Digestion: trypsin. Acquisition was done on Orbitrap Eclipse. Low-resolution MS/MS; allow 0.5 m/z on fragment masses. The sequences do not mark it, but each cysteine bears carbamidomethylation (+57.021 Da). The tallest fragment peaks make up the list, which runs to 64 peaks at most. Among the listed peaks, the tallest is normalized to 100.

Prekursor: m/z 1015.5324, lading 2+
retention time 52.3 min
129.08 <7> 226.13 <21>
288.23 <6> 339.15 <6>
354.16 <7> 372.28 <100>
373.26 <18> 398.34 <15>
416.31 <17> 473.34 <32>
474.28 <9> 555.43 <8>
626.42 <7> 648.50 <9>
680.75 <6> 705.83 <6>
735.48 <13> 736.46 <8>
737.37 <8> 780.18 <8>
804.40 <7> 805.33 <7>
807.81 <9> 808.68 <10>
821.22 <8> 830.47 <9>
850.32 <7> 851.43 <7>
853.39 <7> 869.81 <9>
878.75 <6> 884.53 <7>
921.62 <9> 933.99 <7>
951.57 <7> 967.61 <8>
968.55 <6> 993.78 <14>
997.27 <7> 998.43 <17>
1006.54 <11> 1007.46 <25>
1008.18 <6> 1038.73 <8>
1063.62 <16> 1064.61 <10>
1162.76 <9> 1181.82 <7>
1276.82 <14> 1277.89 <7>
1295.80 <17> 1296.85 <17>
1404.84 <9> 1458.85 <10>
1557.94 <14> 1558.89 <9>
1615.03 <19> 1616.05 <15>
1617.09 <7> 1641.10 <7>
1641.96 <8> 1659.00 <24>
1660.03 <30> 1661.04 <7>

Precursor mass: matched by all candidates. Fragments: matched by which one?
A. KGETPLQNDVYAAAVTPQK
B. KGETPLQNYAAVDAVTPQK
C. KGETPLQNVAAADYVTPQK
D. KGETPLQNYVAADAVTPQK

(C)

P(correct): 0.99
Fragment ions: y3 at 372.28, y4 at 473.34, y6 at 735.48, y8 at 921.62, y10 at 1063.62, y11 at 1162.76, y12 at 1276.82, y13 at 1404.84, y15 at 1615.03, y18++ at 951.57, b4 at 416.31, b6 at 626.42, b9 at 967.61, b10 at 1038.73, b13 at 1295.80, b13++ at 648.50, b14 at 1458.85, b15 at 1557.94, b16 at 1659.00, b17++ at 878.75, b4-H2O at 398.34, b7-NH3 at 737.37, b16-H2O at 1641.10, b16-NH3 at 1641.96, precursor-H2O++ at 1006.54, precursor-NH3++ at 1007.46, y3 isotope at 373.26, y4 isotope at 474.28, b9 isotope at 968.55, y10 isotope at 1064.61, b13 isotope at 1296.85, b15 isotope at 1558.89, y15 isotope at 1616.05, b16 isotope at 1660.03